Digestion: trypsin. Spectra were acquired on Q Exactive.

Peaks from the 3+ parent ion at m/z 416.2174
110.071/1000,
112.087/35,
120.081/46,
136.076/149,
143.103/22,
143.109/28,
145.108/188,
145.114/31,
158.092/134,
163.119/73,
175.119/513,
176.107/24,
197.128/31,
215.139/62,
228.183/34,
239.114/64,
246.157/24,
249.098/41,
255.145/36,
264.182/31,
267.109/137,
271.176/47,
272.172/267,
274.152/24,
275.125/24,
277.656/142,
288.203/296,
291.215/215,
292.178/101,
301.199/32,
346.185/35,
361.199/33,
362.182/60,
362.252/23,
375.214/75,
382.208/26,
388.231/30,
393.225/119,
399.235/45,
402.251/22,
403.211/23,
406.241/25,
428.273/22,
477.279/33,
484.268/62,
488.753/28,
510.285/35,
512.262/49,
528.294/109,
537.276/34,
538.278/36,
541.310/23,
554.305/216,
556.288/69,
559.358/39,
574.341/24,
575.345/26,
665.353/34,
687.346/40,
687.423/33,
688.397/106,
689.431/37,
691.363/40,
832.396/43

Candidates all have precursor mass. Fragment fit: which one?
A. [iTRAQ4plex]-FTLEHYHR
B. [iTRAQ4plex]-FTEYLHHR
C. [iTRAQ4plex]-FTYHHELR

(C)
The number of matched b and y ions is 3 for A, 3 for B and 9 for C.

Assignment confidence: very strong
Assignments:
immonium H 110.071
y1 175.119
y2 288.203
y4 554.305
whole tag 145.108
immonium Y 136.076
y4++ 277.656
int(HE) 267.109
y1-NH3 158.092
b2 393.225
a3 528.294
b1 292.178
b2-H2O 375.214
b3 556.288
int(HE-CO) 239.114
y2-NH3 271.176
immonium F 120.081
y3-H2O 399.235
int(HE-H2O) 249.098
y5 691.363
b3-H2O 538.278
immonium R-NH3 112.087
y5++ 346.185
y4-NH3 537.276
a1 264.182
int(HH) 275.125